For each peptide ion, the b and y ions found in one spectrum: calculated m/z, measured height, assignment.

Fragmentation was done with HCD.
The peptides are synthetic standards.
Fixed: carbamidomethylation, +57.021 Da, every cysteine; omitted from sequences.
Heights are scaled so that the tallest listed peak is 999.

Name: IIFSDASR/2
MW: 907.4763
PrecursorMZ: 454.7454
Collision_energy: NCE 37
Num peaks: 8
175.12 180 y1
227.18 130 b2
262.15 30 y2
333.19 529 y3
448.22 100 y4
535.25 310 y5
682.32 999 y6
795.40 130 y7

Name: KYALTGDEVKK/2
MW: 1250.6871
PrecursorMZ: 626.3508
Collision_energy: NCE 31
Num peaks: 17
147.11 571 y1
275.21 262 y2
292.17 190 b2
363.20 95 b3
476.29 143 b4
503.32 238 y4
562.30 262 y10^2
618.35 190 y5
675.37 285 y6
749.38 143 b7
776.41 571 y7
878.43 167 b8
889.50 405 y8
960.54 999 y9
977.49 405 b9
1105.59 238 b10
1123.60 761 y10

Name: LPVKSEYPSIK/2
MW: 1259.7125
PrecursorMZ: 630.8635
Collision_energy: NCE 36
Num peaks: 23
147.11 470 y1
211.14 629 b2
260.20 210 y2
310.21 110 b3
347.23 120 y3
438.31 80 b4
444.28 999 y4
457.75 10 b8^2
476.26 290 y8^2
501.27 10 b9^2
525.34 20 b5
525.80 60 y9^2
574.32 549 y10^2
607.34 340 y5
654.38 60 b6
736.39 160 y6
817.45 170 b7
823.42 939 y7
951.51 979 y8
1001.53 160 b9
1050.58 420 y9
1114.61 40 b10
1147.64 90 y10

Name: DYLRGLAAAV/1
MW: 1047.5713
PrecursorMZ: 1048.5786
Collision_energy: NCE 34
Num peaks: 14
189.12 20 y2
260.16 10 y3
279.10 270 b2
331.20 10 y4
392.18 110 b3
548.28 370 b4
605.30 60 b5
657.40 70 y7
718.39 50 b6
770.49 50 y8
789.43 60 b7
860.46 80 b8
931.50 110 b9
933.55 999 y9

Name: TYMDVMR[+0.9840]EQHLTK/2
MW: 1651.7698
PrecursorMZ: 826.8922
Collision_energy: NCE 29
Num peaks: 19
147.11 100 y1
248.16 300 y2
265.12 999 b2
361.24 160 y3
396.16 80 b3
498.30 200 y4
511.19 559 b4
571.80 30 y9^2
610.25 180 b5
626.36 180 y5
629.32 100 y10^2
694.84 300 y11^2
741.29 90 b6
755.40 699 y6
912.49 190 y7
1043.53 460 y8
1142.60 150 y9
1257.63 200 y10
1388.67 190 y11

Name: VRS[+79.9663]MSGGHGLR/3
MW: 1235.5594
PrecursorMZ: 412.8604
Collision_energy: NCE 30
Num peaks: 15
175.12 320 y1
241.65 609 y4^2
256.18 60 b2
270.16 190 y5^2
288.20 90 y2
298.67 130 y6^2
342.18 110 y7^2
345.22 999 y3
407.70 40 y8^2
423.18 60 b3
482.28 190 y4
539.30 130 y5
596.33 190 y6
683.36 60 y7
755.29 160 b7

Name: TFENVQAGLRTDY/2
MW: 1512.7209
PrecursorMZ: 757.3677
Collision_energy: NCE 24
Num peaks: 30
182.08 50 y1
249.12 470 b2
297.11 50 y2
378.17 200 b3
398.16 80 y3
462.23 30 y8^2
492.21 240 b4
511.77 20 y9^2
554.26 390 y4
558.79 30 b10^2
568.79 10 y10^2
591.28 360 b5
609.32 20 b11^2
633.31 90 y11^2
666.83 130 b12^2
667.34 160 y5
706.84 30 y12^2
719.34 80 b6
724.36 619 y6
790.37 80 b7
795.40 659 y7
847.39 20 b8
923.46 999 y8
960.48 50 b9
1022.53 250 y9
1116.58 110 b10
1136.57 330 y10
1217.63 20 b11
1265.61 330 y11
1332.65 10 b12

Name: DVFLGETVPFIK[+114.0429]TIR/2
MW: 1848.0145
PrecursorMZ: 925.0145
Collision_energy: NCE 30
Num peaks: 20
175.12 20 y1
215.10 120 b2
362.17 280 b3
389.25 30 y3
475.26 70 b4
494.80 30 y7^2
532.28 50 b5
631.39 50 y4
661.32 40 b6
762.37 40 b7
817.97 10 y13^2
861.44 10 b8
891.54 20 y6
988.59 999 y7
1087.66 140 y8
1188.71 200 y9
1317.75 70 y10
1374.77 310 y11
1487.86 40 y12
1634.93 10 y13

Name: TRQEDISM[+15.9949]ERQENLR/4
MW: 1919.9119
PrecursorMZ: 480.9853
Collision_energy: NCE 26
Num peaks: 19
258.13 20 b4^2
258.16 30 b2
315.65 130 b5^2
372.19 30 b6^2
386.21 40 b3
393.52 70 y9^3
402.25 20 y3
408.23 30 y6^2
415.70 20 b7^2
431.22 30 y10^3
472.75 100 y7^2
515.26 50 b4
546.27 210 y8^2
589.78 999 y9^2
607.30 20 y14^3
630.28 460 b5
646.32 180 y10^2
703.84 80 y11^2
743.37 50 b6

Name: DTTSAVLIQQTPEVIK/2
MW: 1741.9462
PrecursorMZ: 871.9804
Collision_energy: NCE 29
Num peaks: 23
147.11 190 y1
217.08 90 b2
260.20 220 y2
318.13 20 b3
359.27 80 y3
405.16 40 b4
476.20 280 b5
488.31 20 y4
575.27 549 b6
585.36 959 y5
686.41 390 y6
688.35 340 b7
801.44 120 b8
814.47 280 y7
929.49 30 b9
942.53 729 y8
1055.61 929 y9
1057.55 20 b10
1158.60 30 b11
1168.69 999 y10
1267.76 440 y11
1338.80 100 y12
1425.83 80 y13

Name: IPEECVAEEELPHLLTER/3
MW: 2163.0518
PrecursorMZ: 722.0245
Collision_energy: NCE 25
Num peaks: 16
211.14 125 b2
433.25 874 y7^2
489.79 250 y8^2
518.29 250 y4
631.38 250 y5
683.35 125 y11^2
718.87 500 y12^2
728.33 125 b6
767.35 125 b13^2
768.41 250 y13^2
848.42 250 y14^2
865.49 999 y7
912.94 375 y15^2
977.46 375 y16^2
1025.99 250 y17^2
1186.49 375 b10

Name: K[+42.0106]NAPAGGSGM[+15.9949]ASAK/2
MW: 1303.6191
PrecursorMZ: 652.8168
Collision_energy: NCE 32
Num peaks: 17
147.11 40 y1
218.15 30 y2
285.16 889 b2
305.18 40 y3
356.19 999 b3
376.22 20 y4
475.22 240 y11^2
510.74 130 y12^2
524.28 50 b5
580.28 40 y6
667.31 40 y7
724.33 70 y8
781.35 280 y9
852.39 150 y10
949.44 959 y11
1020.48 220 y12
1134.52 30 y13